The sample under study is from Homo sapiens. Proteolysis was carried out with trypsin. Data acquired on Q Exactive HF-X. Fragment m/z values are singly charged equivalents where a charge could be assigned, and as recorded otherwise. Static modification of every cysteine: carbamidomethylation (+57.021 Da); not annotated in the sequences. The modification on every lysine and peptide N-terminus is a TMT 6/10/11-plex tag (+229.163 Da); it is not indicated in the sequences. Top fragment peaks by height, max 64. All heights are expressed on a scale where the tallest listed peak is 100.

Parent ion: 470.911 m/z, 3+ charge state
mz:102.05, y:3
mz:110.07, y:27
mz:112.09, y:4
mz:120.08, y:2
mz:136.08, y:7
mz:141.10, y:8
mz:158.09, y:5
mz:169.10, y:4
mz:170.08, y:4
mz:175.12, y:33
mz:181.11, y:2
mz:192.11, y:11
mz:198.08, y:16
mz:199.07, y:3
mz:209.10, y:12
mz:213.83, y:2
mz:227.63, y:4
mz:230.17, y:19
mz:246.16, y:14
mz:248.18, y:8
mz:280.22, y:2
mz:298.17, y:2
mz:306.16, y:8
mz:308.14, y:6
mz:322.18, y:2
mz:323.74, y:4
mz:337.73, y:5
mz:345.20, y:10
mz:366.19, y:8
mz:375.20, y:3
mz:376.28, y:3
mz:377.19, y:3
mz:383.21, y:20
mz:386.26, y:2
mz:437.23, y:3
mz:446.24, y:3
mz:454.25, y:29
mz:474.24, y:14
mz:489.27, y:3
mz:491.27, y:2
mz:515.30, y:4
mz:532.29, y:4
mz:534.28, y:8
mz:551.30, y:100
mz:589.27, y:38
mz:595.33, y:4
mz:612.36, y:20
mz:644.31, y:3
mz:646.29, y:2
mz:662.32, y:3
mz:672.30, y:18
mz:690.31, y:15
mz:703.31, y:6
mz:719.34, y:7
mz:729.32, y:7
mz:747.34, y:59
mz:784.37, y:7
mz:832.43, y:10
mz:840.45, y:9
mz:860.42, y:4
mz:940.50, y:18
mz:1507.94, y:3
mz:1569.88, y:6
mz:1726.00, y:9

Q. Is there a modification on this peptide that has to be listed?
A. No, nothing to report.

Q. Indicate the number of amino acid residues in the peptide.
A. 11 residues.

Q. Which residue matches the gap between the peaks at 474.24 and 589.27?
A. gap=115.03; residue=aspartate (D); residue mass=115.03

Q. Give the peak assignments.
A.
175.12  y1
246.16  y2
383.21  y3
192.11  y3^2
454.25  y4
227.63  y4^2
551.30  y5
345.20  b1
474.24  b2
589.27  b3
690.31  b4
747.34  b5
860.42  b6
158.09  y1-17
366.19  y3-17
437.23  y4-17
534.28  y5-17
672.30  b4-18
729.32  b5-18
446.24  a2
662.32  a4
719.34  a5
832.43  a6
141.10  internal PA-28
169.10  internal PA
181.11  internal AH-28
209.10  internal AH
306.16  internal PAH
377.19  internal PAHA
102.05  imm(E)
110.07  imm(H)
112.09  imm(R-17)
230.17  whole tag

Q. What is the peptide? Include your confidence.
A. DEDTGLPAHAR (very strong)

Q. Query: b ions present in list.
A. b1, b2, b3, b4, b5 and b6.

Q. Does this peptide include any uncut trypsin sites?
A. No missed cleavages.